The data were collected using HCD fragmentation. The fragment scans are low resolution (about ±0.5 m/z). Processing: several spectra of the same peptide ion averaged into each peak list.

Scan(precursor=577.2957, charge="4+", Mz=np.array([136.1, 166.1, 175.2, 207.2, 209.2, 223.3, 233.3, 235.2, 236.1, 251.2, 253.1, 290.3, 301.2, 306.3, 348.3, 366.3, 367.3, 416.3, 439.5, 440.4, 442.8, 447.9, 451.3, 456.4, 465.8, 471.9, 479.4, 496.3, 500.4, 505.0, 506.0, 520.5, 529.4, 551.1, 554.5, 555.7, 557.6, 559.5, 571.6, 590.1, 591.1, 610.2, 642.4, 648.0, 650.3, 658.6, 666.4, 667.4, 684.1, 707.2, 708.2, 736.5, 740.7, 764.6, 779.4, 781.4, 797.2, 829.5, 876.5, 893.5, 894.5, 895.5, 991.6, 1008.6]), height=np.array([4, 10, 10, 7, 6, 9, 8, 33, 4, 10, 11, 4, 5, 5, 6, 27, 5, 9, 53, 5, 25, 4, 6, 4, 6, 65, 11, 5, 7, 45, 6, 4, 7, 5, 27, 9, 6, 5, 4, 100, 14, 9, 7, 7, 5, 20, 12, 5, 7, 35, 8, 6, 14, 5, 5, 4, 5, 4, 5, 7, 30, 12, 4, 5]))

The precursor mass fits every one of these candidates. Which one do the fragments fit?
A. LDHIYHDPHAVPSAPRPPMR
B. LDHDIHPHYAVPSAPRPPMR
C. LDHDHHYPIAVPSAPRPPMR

Candidate A. The b and y ions that match come to 28 for A, 16 for B and 15 for C.

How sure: 99%
Assignments: 136.1 immonium Y; 175.2 y1; 306.3 y2; 348.3 b3-H2O; 366.3 b3; 367.3 b3 iso1; 439.5 y12^3; 471.9 y13^3; 479.4 b4; 500.4 y4; 505.0 y9^2; 554.5 y10^2; 590.1 y11^2; 610.2 y16^3; 642.4 b5; 658.6 y12^2; 707.2 y13^2; 736.5 y6-NH3; 764.6 y14^2; 779.4 b6; 876.5 b7-H2O; 893.5 y8-H2O; 894.5 b7; 895.5 b7 iso1; 1008.6 y9